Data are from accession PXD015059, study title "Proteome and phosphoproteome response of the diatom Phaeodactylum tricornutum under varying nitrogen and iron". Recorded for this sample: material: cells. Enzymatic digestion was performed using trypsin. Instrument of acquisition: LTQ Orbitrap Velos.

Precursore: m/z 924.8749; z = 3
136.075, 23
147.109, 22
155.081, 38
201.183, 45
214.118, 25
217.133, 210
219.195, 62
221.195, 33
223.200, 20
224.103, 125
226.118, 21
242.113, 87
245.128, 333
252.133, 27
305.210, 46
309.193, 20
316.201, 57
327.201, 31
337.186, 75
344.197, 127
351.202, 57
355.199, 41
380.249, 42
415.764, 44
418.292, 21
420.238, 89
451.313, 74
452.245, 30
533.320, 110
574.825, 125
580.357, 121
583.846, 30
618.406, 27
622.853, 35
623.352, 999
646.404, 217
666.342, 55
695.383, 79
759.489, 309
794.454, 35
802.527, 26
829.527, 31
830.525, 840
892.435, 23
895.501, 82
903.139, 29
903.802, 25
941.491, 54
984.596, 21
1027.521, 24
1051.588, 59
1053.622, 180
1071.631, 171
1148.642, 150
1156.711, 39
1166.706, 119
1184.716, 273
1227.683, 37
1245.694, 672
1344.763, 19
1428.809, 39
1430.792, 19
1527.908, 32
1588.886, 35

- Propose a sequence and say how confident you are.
  (+304.21)-DIILAPGSIPFVPPGVTVDEK(+304.21) (very high)

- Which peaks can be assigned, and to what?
  int(PG) 155.081, int(PF-CO) 217.133, int(PGS-H2O) 224.103, int(APG) 226.118, int(PGS) 242.113, int(PF) 245.128, int(PPG) 252.133, whole tag 305.210, int(PFV) 344.197, int(VPPG) 351.202, int(PGSI) 355.199, b1 420.238, y1 451.313, int(PGSIP) 452.245, b2 533.320, y8^2 574.825, y2 580.357, a3 618.406, y9^2 623.352, b3 646.404, y3 695.383, b4 759.489, y4 794.454, a5 802.527, b5 830.525, y5 895.501, b7 984.596, y7 1051.588, b8-H2O 1053.622, b8 1071.631, y8 1148.642, b9-H2O 1166.706, b9 1184.716, y9-H2O 1227.683, y9 1245.694, y10 1344.763, b12 1527.908, y12 1588.886